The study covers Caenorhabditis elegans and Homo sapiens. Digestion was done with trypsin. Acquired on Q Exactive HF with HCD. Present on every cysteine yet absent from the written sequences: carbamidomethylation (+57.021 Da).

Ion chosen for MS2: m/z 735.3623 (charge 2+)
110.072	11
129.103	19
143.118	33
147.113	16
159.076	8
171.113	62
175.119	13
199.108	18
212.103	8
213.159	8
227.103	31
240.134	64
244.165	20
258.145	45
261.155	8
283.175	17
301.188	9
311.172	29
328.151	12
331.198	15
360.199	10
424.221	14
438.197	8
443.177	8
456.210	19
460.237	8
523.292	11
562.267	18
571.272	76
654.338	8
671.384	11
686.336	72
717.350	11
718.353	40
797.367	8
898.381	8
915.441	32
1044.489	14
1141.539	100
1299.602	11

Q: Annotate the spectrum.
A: 147.113: y1, 244.165: y2, 331.198: y3, 460.237: y4, 686.336: y6, 915.441: y8, 1044.489: y9, 1141.539: y10, 571.272: y10^2, 1299.602: y12, 171.113: b2, 258.145: b3, 129.103: y1-H2O, 797.367: y7-NH3, 562.267: y10-H2O^2, 240.134: b3-H2O, 311.172: b4-H2O, 143.118: a2, 159.076: int. AS, 199.108: int. PE-CO, 227.103: int. PE, 328.151: int. PET, 443.177: int. PEES, 456.210: int. PETQ

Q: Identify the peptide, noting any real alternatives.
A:
1. VASAPETQPEESPK, confident, 99%

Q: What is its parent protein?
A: 32 kDa GBP (lec-2, Q20684, Caenorhabditis elegans), residues 947 to 960.